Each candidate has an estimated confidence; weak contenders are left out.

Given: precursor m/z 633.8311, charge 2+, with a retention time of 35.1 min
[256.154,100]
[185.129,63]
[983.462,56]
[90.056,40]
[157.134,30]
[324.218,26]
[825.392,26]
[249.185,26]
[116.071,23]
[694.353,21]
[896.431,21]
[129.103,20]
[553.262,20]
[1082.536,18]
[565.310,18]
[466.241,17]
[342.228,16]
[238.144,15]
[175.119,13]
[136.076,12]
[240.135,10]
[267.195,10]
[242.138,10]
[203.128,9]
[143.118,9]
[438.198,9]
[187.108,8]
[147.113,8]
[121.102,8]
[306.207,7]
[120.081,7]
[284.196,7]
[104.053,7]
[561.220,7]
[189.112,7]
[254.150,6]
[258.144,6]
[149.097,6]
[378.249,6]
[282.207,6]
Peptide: LAVSAMEVGAYR
Estimated confidence: near certain
Other contenders: none in contention
Monoisotopic mass: 1265.6438 Da | Share of listed intensity explained: 45% | Bond coverage: 8 of 11 | Source protein: Conserved domain protein (MXAN_0751, Q1DEA6) | Location: 144-155 | Protein's organism: Myxococcus xanthus | Measured neutral mass: 1265.648 Da | Residues the ladder does not order: L1-A2, G9-Y11
Identified fragments: {"185.129": "b2", "983.462": "y9", "157.134": "a2", "825.392": "y7", "694.353": "y6", "896.431": "y8", "1082.536": "y10", "565.310": "y5", "466.241": "y4", "175.119": "y1", "136.076": "imm. Y", "240.135": "int AVS-18", "187.108": "int VS", "284.196": "b3", "104.053": "imm. M", "258.144": "int AVS"}

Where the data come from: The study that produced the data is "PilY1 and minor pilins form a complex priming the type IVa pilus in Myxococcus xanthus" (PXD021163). Origin (species): Myxococcus xanthus DK 1622. The digesting enzyme was trypsin. Tandem mass spectra were obtained on Q Exactive.